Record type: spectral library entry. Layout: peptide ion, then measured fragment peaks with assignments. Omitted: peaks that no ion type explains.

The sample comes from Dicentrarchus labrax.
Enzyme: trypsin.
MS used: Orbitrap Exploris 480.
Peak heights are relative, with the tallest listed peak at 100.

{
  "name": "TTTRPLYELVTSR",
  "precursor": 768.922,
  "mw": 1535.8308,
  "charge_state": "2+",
  "peaks": [[136.076, 22, "Y immonium"], [175.121, 33, "y(1)"], [203.102, 10, "b(2)"], [245.123, 10, "y(2)-NH3"], [346.175, 18, "y(3)-NH3"], [460.251, 33, "b(4)"], [539.301, 10, "y(9) 2+"], [575.353, 21, "y(5)"], [759.921, 45, "precursor-H2O 2+"], [867.463, 13, "y(7)"], [962.496, 30, "b(8)"], [1075.577, 17, "b(9)"], [1077.595, 100, "y(9)"], [1174.651, 19, "b(10)"], [1275.700, 9, "b(11)"], [1362.734, 12, "b(12)"]]
}
Match probability: 0.99